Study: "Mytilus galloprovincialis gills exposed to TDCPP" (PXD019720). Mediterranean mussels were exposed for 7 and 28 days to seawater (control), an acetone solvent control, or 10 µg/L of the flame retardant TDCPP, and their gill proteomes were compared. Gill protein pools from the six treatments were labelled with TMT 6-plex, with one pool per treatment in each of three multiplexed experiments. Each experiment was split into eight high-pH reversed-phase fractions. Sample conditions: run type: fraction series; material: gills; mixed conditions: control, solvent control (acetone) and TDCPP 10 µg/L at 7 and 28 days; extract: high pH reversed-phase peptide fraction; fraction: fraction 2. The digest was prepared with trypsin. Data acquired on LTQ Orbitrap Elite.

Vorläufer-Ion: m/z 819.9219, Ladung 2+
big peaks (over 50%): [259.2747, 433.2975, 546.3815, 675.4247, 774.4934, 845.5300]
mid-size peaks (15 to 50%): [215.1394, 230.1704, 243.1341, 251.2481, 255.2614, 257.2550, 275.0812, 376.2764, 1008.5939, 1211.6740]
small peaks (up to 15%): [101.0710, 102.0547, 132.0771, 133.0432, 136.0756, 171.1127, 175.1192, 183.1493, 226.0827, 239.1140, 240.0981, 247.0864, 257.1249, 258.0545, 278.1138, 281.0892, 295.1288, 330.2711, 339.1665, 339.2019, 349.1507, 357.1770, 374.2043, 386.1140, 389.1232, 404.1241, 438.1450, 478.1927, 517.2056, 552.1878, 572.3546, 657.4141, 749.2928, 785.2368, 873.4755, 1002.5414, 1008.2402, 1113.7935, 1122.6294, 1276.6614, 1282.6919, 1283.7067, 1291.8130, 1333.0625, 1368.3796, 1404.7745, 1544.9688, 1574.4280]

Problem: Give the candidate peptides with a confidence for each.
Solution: LENC[Carbamidomethyl]NYAVELGK[TMT6plex]
Reliability: confident, 99%

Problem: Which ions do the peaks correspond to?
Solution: imm E (102.0547), imm C(cam) (133.0432), imm Y (136.0756), internal-AV (171.1127), a2 (215.1394), cleaved tag (230.1704), b2 (243.1341), internal-NC[Carbamidomethyl]-CO (247.0864), internal-NC[Carbamidomethyl] (275.0812), internal-NY (278.1138), b3-H2O (339.1665), internal-NYA (349.1507), b3 (357.1770), y1 (376.2764), internal-ENC[Carbamidomethyl]-H2O (386.1140), internal-NC[Carbamidomethyl]N (389.1232), internal-ENC[Carbamidomethyl] (404.1241), y2 (433.2975), internal-C[Carbamidomethyl]NY (438.1450), b4 (517.2056), y3 (546.3815), internal-NC[Carbamidomethyl]NY (552.1878), y4-H2O (657.4141), y4 (675.4247), y5 (774.4934), y6 (845.5300), y7 (1008.5939), y8 (1122.6294)

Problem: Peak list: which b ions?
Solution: b2, b3 and b4.

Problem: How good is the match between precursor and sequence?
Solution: m/z (calc) = 819.9216; error = +0.4 ppm.